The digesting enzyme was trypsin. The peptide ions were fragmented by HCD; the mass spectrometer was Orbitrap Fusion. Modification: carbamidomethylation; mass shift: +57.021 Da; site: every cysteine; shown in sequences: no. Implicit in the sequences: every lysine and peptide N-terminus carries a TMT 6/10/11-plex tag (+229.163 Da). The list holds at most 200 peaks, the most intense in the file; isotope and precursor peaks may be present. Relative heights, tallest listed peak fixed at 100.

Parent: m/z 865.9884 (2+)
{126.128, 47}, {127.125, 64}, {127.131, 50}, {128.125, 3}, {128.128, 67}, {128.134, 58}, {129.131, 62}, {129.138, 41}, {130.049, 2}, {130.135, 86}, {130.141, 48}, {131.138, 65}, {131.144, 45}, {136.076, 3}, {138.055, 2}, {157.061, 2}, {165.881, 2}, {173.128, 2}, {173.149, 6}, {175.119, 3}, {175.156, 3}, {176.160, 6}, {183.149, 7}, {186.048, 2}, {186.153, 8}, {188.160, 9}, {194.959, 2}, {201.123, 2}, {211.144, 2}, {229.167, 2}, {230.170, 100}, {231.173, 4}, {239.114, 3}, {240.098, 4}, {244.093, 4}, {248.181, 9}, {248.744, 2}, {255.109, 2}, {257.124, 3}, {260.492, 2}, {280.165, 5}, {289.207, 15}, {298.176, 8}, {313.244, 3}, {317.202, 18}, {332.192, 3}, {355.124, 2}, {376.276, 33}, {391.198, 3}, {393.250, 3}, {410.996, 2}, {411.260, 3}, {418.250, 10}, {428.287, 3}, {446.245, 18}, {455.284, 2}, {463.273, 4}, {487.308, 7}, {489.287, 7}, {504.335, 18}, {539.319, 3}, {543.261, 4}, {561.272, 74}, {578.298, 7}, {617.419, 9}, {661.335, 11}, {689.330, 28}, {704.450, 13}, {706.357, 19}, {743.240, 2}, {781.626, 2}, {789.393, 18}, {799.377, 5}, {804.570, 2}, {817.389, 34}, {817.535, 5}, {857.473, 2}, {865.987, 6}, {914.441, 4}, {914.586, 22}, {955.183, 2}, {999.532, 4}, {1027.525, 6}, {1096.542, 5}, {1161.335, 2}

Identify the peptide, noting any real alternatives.
SEDQQPLSLQK [almost certain]

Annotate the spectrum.
126.128: tag reporter
127.125: tag reporter
127.131: tag reporter
128.125: tag reporter
128.128: tag reporter
128.134: tag reporter
129.131: tag reporter
129.138: tag reporter
130.135: tag reporter
130.141: tag reporter
131.138: tag reporter
131.144: tag reporter
173.128: int LS-CO
183.149: int PL-CO
201.123: int LS
211.144: int PL
230.170: intact tag
231.173: intact tag M+1
244.093: int DQ
257.124: int QQ
280.165: int PLS-H2O
289.207: a1
298.176: int PLS
317.202: b1
376.276: y1
411.260: int PLSL
418.250: a2
446.245: b2
487.308: y2-NH3
504.335: y2
539.319: int PLSLQ
543.261: b3-H2O
561.272: b3
617.419: y3
661.335: a4
689.330: b4
704.450: y4
789.393: a5
799.377: b5-H2O
817.389: b5
817.535: y5
857.473: prec-NH3^2+
865.987: prec^2+
914.441: b6
914.586: y6
999.532: a7
1027.525: b7
1096.542: b8-H2O

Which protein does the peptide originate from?
Kinase suppressor of ras 2 (Ksr2, M0RBD3), residues 9 to 19.

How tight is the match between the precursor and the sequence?
The theoretical value, m/z 865.9881, yields a relative error of +0.4 ppm.

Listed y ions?
y1, y2, y3, y4, y5 and y6.